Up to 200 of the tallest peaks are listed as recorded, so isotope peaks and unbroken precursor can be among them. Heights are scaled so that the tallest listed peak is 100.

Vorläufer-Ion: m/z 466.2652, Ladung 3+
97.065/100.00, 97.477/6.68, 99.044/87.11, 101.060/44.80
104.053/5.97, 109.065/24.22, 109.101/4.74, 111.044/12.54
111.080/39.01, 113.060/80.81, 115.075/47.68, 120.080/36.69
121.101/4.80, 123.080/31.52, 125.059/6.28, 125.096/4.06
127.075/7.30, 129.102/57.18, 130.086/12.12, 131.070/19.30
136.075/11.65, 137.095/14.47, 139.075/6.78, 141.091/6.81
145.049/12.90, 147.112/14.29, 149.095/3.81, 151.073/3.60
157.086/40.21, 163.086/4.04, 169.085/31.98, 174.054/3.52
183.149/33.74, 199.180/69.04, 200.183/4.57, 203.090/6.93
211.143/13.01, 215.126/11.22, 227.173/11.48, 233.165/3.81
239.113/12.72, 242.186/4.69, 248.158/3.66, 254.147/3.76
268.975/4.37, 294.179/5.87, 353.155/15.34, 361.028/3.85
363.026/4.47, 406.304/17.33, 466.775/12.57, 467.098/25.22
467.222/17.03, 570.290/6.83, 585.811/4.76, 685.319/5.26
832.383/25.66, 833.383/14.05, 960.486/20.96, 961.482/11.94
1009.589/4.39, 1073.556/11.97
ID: LIPLKFDEFFK
Match confidence: 0.99
Not ruled out: none
Modifications: none
Formula: C71H105N13O16
Share of listed intensity explained: 27%
Protein match: Uncharacterized protein SLP1 (SLP1, Q12232)
Position in protein: 395-405
Observed mass: 1395.774 Da
Labelled peaks: a2+ 199.18, y1-H2O+ 129.10, immonium F 120.08, y6+ 832.38, y7+ 960.49, y1+ 147.11, y6+ isotope 833.38, y1-NH3+ 130.09, y8+ 1073.56, y7+ isotope 961.48, b2+ 227.17, y4+ 570.29, y2+ 294.18, y5+ 685.32, y9++ 585.81, a2+ isotope 200.18

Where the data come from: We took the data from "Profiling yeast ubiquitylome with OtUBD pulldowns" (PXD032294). Organism: Saccharomyces cerevisiae. The sample: material: whole cell lysate, affinity pulldown eluate; medium: YPD; time: mid-exponential phase. Peptides were generated by digestion with trypsin. Measured on Q Exactive.